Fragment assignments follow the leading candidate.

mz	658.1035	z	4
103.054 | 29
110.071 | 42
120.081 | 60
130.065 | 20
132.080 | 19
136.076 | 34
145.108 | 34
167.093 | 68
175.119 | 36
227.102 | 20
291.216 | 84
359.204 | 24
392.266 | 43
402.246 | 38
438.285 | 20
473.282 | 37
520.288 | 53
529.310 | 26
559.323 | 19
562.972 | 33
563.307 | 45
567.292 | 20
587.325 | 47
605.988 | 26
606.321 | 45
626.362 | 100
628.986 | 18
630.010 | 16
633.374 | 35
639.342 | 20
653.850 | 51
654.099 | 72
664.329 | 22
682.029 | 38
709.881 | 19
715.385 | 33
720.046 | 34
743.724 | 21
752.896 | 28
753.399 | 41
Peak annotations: 175.119 = y1 +R | 402.246 = y3 +VQ | 473.282 = y4 +A | 587.325 = y5 +N | 715.385 = y6 +Q | 752.896 = y12^2 | 520.288 = b3 +(+144.10)-VEF | 633.374 = b4 +L | 563.307 = b8^2 | 562.972 = b12^3 | 605.988 = b13^3 +E | 653.850 = p-NH3^4 | 110.071 = H immonium | 120.081 = F immonium | 145.108 = whole tag | 606.321 = b13^3 M+1 | 654.099 = p-NH3^4 M+1 | 753.399 = y12^2 M+1
Peptide matches:
#1 (+144.10)-VEFLLNAH(+57.02)SSK(+144.10)DEVQNAVQR, probability 70%

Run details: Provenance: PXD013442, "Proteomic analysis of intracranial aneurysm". Organism(s): Homo sapiens. Experimental condition: material: brain vessel tissue; groups in itraq mix: control and three intracranial aneurysm subgroups (pooled). Proteins were digested with trypsin. Note that the data were acquired on LTQ Orbitrap with HCD fragmentation.